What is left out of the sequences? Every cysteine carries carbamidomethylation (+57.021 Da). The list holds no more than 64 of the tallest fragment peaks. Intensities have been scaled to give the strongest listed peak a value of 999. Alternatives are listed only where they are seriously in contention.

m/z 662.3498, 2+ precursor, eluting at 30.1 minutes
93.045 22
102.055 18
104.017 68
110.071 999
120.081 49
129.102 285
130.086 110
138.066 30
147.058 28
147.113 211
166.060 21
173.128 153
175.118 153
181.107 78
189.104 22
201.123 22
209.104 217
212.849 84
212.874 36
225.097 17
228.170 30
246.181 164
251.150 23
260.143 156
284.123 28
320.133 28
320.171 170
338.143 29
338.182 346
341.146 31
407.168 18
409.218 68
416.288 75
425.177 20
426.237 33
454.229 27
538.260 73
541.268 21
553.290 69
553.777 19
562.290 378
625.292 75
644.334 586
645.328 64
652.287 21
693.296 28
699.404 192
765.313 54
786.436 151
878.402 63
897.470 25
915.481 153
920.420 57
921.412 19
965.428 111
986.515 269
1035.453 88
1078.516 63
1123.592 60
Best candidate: SIHAESPGEGIVK (0.99)
Modified residues: none; Monoisotopic mass: 1322.6830 Da; Mass error: +1.5 ppm; Matched intensity: 72%; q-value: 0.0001; Protein match: UspA domain-containing protein (DPMN_016795, A0A9D4S5V4); Neutral mass: 1322.685 Da; Stretches of unproven order: S1-I2, P7-E9
Fragment assignments: 102.055 Imm-E; 110.071 Imm-H; 129.102 y1-H2O; 130.086 y1-NH3; 147.113 y1; 173.128 a2; 181.107 HA-CO internal; 201.123 b2; 209.104 HA internal; 228.170 y2-H2O; 246.181 y2; 251.150 IH internal; 284.123 PGE internal; 320.133 HAE-H2O internal; 320.171 b3-H2O; 338.143 HAE internal; 338.182 b3; 341.146 PGEG internal; 409.218 b4; 416.288 y4; 425.177 HAES internal; 454.229 PGEGI internal; 538.260 b5; 553.290 y11-H2O++; 553.777 y11-NH3++; 562.290 y11++; 625.292 b6; 699.404 y7; 786.436 y8; 897.470 y9-H2O; 915.481 y9; 965.428 b10; 986.515 y10; 1078.516 b11

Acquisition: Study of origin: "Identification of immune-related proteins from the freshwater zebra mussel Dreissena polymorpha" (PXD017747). Organism(s): Dreissena polymorpha. Enzyme used for proteolysis: trypsin. Spectrometer: Q Exactive HF.